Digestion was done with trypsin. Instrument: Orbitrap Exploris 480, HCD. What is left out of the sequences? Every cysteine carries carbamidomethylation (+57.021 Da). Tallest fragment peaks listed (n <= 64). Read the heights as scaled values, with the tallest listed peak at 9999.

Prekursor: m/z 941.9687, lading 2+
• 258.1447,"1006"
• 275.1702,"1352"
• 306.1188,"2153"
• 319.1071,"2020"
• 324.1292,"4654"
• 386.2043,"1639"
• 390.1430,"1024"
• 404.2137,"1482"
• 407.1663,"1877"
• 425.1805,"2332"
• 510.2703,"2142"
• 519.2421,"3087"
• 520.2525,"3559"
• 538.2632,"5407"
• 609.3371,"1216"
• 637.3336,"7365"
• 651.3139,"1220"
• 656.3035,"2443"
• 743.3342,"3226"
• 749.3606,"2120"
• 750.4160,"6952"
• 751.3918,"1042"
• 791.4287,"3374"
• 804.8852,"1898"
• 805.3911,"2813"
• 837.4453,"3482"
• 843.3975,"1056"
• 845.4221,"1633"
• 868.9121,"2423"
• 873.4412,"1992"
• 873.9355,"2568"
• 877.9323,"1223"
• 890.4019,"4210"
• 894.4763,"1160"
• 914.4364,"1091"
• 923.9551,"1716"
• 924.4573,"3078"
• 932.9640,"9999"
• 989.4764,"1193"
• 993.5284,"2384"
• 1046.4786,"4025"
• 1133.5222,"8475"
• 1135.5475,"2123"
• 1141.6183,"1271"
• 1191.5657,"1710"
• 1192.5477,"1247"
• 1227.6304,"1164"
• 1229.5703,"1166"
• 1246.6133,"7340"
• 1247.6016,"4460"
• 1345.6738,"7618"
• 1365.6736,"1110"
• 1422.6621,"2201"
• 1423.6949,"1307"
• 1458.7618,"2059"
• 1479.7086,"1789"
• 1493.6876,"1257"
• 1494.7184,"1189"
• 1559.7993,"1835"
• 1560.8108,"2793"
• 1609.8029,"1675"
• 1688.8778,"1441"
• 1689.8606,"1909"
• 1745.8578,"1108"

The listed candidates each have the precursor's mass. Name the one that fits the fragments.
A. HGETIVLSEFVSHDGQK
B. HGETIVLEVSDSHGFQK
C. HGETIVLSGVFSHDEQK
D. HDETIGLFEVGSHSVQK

HGETIVLSGVFSHDEQK, listed as C. b and y ions matched in the spectrum: 18 for A, 16 for B, 28 for C and 7 for D.

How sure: firm, 99%
Ion assignments: {"258.1447": "y2-NH3", "275.1702": "y2", "306.1188": "b3-H2O", "324.1292": "b3", "386.2043": "y3-H2O", "404.2137": "y3", "407.1663": "b4-H2O", "425.1805": "b4", "510.2703": "a5", "519.2421": "y4", "520.2525": "b5-H2O", "538.2632": "b5", "609.3371": "a6", "637.3336": "b6", "656.3035": "y5", "743.3342": "y6", "750.4160": "b7", "804.8852": "b15 2+", "805.3911": "b15 2+ iso1", "837.4453": "b8", "868.9121": "b16 2+", "873.4412": "y16 2+", "873.9355": "y16 2+ iso1", "890.4019": "y7", "894.4763": "b9", "932.9640": "precursor-H2O 2+", "989.4764": "y8", "993.5284": "b10", "1046.4786": "y9", "1133.5222": "y10", "1227.6304": "b12", "1229.5703": "y11-NH3", "1246.6133": "y11", "1345.6738": "y12", "1458.7618": "y13", "1479.7086": "b14", "1559.7993": "y14", "1560.8108": "y14 iso1", "1688.8778": "y15", "1745.8578": "y16"}
Probably mixed in: SCAAAGTECLISGWGNTK/2 at m/z 941.92, with b3 319.1071, b4 390.1430, y7 749.3606, y13 1422.6621